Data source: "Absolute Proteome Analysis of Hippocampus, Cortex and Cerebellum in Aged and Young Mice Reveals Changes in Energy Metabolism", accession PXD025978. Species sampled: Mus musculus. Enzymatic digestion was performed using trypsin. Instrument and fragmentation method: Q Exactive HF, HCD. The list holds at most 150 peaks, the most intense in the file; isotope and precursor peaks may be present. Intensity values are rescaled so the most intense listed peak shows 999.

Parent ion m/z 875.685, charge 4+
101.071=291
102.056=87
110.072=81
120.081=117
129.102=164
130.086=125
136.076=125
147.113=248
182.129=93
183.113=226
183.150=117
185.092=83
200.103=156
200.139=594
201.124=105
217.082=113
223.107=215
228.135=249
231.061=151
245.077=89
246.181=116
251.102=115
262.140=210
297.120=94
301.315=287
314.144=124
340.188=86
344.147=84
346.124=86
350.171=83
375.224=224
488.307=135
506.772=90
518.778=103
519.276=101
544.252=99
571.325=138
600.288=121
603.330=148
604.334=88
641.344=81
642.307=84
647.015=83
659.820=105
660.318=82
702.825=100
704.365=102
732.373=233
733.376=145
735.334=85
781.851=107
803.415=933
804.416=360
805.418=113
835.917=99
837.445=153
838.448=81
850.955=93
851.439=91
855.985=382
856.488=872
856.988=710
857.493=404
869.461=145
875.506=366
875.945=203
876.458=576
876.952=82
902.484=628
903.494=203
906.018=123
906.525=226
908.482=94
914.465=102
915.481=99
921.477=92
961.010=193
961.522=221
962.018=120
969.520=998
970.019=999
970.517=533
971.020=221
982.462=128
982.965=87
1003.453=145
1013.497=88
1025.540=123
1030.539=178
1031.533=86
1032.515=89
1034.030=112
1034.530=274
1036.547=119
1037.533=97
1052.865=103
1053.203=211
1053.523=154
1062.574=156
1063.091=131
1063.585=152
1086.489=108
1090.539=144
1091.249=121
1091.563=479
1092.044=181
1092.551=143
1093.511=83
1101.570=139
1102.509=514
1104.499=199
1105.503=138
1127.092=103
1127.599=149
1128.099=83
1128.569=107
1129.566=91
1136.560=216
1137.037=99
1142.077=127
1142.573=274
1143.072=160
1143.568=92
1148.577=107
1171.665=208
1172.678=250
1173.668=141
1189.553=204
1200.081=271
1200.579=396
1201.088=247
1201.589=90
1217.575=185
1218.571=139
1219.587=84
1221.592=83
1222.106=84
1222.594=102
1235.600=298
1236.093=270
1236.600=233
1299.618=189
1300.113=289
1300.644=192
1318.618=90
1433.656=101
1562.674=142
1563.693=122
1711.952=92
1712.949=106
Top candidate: DDLGPDRFSTLTDEPSPRLSAQAQVAEDILDK
Certainty: 0.99
Formula: C149H239N41O56
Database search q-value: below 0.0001
Species: Mus musculus
Residues whose order the peaks leave open: G4-S9, P15-Q22
Ion assignments: 147.113 [y1+] | 262.140 [y2+] | 375.224 [y3+] | 488.307 [y4+] | 603.330 [y5+] | 732.373 [y6+] | 803.415 [y7+] | 902.484 [y8+] | 1030.539 [y9+] | 1101.570 [y10+] | 969.520 [y18++] | 1034.030 [y19++] | 1091.563 [y20++] | 1142.077 [y21++] | 1052.865 [y29+++] | 1090.539 [y30+++] | 231.061 [b2+] | 344.147 [b3+] | 1003.453 [b9+] | 1104.499 [b10+] | 1217.575 [b11+] | 1318.618 [b12+] | 659.820 [b12++] | 1433.656 [b13+] | 1562.674 [b14+] | 781.851 [b14++] | 1200.081 [b22++] | 1235.600 [b23++] | 1299.618 [b24++] | 129.102 [y1-H2O+] | 130.086 [y1-NH3+] | 1013.497 [y9-NH3+] | 506.772 [y9-H2O++] | 961.010 [y18-NH3++] | 1025.540 [y19-NH3++] | 1086.489 [b10-H2O+] | 600.288 [b11-H2O++] | 183.113 [internal LS-H2O] | 185.092 [internal PS] | 200.103 [internal AQ] | 200.139 [internal QV-CO] | 201.124 [internal LS] | 217.082 [internal TD] | 228.135 [internal QV] | 245.077 [internal DE] | 346.124 [internal TDE] | 101.071 [immonium Q] | 102.056 [immonium E] | 120.081 [immonium F] | 604.334 [y5+ isotope] | 660.318 [b12++ isotope] | 733.376 [y6+ isotope] | 804.416 [y7+ isotope] | 805.418 [y7+ 2nd isotope] | 903.494 [y8+ isotope] | 970.019 [y18++ isotope] | 970.517 [y18++ 2nd isotope] | 971.020 [y18++ 3rd isotope] | 1031.533 [y9+ isotope] | 1053.203 [y29+++ isotope] | 1105.503 [b10+ isotope] | 1142.573 [y21++ isotope] | 1143.072 [y21++ 2nd isotope] | 1143.568 [y21++ 3rd isotope] | 1200.579 [b22++ isotope] | 1201.088 [b22++ 2nd isotope] | 1201.589 [b22++ 3rd isotope] | 1218.571 [b11+ isotope] | 1236.093 [b23++ isotope] | 1236.600 [b23++ 2nd isotope] | 1300.113 [b24++ isotope]